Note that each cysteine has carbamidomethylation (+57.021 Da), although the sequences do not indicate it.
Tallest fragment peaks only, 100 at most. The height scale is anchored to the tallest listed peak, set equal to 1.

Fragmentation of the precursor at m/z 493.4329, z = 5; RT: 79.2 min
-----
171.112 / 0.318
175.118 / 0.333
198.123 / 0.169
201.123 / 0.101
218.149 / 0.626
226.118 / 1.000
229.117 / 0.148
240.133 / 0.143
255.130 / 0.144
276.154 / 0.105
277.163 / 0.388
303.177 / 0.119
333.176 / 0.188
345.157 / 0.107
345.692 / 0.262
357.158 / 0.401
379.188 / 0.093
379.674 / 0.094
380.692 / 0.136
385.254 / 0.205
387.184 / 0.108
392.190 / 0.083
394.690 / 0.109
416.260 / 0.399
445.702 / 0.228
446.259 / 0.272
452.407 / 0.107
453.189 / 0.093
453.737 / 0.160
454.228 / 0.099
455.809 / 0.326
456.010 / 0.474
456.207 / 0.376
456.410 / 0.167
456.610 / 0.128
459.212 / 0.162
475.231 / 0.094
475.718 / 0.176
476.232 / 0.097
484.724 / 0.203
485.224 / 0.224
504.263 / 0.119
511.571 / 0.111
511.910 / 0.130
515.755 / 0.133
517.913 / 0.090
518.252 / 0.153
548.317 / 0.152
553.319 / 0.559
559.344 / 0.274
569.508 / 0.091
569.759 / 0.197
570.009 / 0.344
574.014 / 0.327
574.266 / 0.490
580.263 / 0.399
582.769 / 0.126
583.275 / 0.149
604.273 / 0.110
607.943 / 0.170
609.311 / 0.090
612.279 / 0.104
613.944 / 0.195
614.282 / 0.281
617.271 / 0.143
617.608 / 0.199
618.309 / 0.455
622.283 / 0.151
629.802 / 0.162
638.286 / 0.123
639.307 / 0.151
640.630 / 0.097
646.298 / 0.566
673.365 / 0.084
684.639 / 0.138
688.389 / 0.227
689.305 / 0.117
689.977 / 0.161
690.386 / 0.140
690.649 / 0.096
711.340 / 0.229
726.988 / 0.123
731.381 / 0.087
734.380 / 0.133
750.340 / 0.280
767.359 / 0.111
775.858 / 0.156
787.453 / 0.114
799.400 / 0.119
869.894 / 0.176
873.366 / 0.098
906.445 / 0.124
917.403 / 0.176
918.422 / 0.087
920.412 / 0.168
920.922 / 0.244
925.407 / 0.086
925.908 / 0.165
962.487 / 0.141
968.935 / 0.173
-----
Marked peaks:
| m/z | ion |
|---|---|
| 171.112 | b(2) |
| 175.118 | y(1) |
| 277.163 | y(4)++ |
| 303.177 | y(2) |
| 345.692 | y(5)++ |
| 357.158 | internal-PQM |
| 387.184 | internal-EKE |
| 416.260 | y(3) |
| 518.252 | y(8)++ |
| 553.319 | y(4) |
| 574.266 | y(9)-NH3++ |
| 580.263 | y(14)+++ |
| 582.769 | y(9)++ |
| 583.275 | y(9)++ isotope |
| 612.279 | internal-PQMPTG |
| 613.944 | y(15)+++ |
| 614.282 | y(15)+++ isotope |
| 638.286 | y(10)-H2O++ |
| 646.298 | y(16)+++ |
| 689.977 | y(17)+++ |
| 690.386 | y(5) |
| 711.340 | y(11)++ |
| 775.858 | y(12)++ |
| 869.894 | y(14)++ |
| 906.445 | y(7) |
| 920.412 | y(15)++ |
| 968.935 | y(16)++ |
Peptide call: AVPQMPTGMEKEEESEHHLQR
How sure: 99%
Modified residues: none
Cleavages seen: 15 of 20

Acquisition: Taxon: Homo sapiens. Sample details: strain: K562; treatment: none (nuclear proteome); extract: nuclear extract, FASP digest; method: label-free, SAX fractionation; fraction: SAX pH 8. Protease: trypsin. MS2 fragmentation method: HCD.